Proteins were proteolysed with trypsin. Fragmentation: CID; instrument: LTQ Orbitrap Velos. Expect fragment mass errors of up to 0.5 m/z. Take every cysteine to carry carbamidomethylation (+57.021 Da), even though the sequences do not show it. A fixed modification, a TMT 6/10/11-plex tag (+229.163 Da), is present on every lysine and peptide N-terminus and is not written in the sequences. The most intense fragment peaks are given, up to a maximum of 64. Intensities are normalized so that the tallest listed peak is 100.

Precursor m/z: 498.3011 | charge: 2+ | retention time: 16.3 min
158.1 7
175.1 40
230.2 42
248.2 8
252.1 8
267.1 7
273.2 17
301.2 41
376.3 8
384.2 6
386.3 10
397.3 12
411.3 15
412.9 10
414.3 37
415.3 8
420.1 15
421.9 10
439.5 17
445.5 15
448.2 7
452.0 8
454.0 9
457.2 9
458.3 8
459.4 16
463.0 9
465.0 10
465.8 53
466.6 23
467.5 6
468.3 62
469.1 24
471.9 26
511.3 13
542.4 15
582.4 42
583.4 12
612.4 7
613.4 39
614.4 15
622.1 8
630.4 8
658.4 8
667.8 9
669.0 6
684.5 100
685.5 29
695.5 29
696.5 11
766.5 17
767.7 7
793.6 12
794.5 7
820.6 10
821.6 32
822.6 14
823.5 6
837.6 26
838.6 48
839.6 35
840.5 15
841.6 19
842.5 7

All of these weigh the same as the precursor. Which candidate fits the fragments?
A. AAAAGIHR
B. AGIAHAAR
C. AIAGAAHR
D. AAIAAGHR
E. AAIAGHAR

AIAGAAHR, candidate C.

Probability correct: 98%
Matched peaks: 684.5 is b6 | 582.4 is y6 | 301.2 is b1 | 175.1 is y1 | 613.4 is b5 | 414.3 is b2 | 821.6 is b7 | 695.5 is y7 | 685.5 is b6 isotope | 273.2 is a1 | 542.4 is b4 | 614.4 is b5 isotope | 822.6 is b7 isotope | 511.3 is y5 | 583.4 is y6 isotope | 793.6 is a7 | 696.5 is y7 isotope | 386.3 is a2 | 415.3 is b2 isotope | 158.1 is y1-NH3